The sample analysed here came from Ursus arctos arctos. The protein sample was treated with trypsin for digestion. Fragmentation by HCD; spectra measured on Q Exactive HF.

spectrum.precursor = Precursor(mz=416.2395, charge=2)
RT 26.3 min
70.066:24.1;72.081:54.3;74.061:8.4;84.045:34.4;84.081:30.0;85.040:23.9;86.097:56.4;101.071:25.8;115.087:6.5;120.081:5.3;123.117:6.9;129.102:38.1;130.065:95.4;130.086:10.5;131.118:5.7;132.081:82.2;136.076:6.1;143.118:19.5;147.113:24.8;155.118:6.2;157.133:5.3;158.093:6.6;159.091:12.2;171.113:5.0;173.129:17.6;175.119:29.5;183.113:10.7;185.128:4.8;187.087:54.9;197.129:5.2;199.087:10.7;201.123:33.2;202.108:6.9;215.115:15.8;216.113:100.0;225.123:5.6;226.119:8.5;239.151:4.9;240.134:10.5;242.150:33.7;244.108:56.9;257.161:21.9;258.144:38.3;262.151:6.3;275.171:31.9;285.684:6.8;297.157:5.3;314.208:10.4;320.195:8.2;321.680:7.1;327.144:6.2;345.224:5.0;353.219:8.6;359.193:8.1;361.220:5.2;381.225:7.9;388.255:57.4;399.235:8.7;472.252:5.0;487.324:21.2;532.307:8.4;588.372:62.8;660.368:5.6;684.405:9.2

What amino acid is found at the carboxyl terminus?
Lysine [K].

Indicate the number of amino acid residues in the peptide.
The peptide is 7 residues long.

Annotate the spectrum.
y1 +K	147.11
y2 +Q	275.17
y3 +L	388.26
y4 +V	487.32
y5 +T	588.37
b2 +GW	244.11
y1-H2O	129.10
y1-NH3	130.09
y2-H2O	257.16
y2-NH3	258.14
y5-H2O++	285.68
b3-H2O	327.14
a2	216.11
internal TVL	314.21
immonium V	72.08
immonium T	74.06
immonium Q-NH3	84.05
immonium K-NH3	84.08
immonium L/I	86.10
immonium Q	101.07
immonium W	159.09

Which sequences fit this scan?
GWTVLQK
Probability: 0.99
Alternative assignments: nothing close